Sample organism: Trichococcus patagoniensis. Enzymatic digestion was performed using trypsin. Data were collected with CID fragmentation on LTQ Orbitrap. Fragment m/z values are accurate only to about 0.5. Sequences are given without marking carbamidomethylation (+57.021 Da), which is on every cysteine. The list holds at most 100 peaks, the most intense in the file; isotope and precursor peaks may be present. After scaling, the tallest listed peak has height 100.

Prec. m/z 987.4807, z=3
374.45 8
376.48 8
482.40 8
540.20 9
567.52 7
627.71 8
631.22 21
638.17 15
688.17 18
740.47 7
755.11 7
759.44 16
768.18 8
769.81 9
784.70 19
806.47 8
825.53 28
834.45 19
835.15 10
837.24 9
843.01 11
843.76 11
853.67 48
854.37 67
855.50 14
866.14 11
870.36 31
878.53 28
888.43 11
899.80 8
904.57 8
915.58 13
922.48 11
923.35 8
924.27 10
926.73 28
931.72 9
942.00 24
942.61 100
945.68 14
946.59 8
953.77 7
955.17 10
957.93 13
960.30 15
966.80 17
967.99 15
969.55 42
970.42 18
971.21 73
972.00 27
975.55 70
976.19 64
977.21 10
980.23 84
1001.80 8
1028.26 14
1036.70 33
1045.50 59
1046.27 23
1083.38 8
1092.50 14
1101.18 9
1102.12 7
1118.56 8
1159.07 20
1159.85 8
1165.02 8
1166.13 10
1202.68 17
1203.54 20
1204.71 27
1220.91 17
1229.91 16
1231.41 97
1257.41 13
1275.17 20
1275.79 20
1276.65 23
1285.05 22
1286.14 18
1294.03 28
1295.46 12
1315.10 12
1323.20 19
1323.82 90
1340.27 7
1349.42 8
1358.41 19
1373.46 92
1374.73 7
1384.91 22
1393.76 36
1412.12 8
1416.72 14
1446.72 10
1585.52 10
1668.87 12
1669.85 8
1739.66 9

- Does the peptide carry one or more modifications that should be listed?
  No, none to report.

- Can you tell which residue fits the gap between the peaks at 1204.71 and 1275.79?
  Gap: 71.08 | Match: alanine (A) | Residue mass: 71.04

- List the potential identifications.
  - QSVGQGSNIMPTRETVASQTEQQEQAR (prob. 99%)

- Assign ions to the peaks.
    1231.41 y22++
  1373.46 y25++
  1323.82 y24++
  980.23 y17++
  854.37 b9-NH3+
  1045.50 y18++
  1393.76 b26++
  1036.70 y18-H2O++ or b20++
  1294.03 b24++
  1204.71 y10+
  631.22 y5+
  1159.07 y20++
  1275.79 y11+
  1358.41 b25++
  834.45 b16-H2O++
  1202.68 y21++
  1229.91 b23++
  759.44 y6+
  855.50 b9-NH3+ 13C
  1416.72 y26++
  1295.46 y23++
  922.48 b18++ or y16-H2O++
  843.76 b16++
  888.43 y7+
  931.72 y16++
  540.20 b6-NH3+
  374.45 y3+
  482.40 b5-H2O+
  740.47 b8-H2O+
  1374.73 y12+

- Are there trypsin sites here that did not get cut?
  1 altogether: after R13.

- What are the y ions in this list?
  y3, y5, y6, y7, y10, y11, y12, y16, y17, y18, y20, y21, y22, y23, y24, y25 and y26.

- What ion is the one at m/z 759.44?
  Ion y6+ is the peak at m/z 759.44: the last 6 residues (QQEQAR), charge 1+.

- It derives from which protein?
  Protein translocase subunit SecA (secA, A0A2T5IMH3), residues 789 to 815.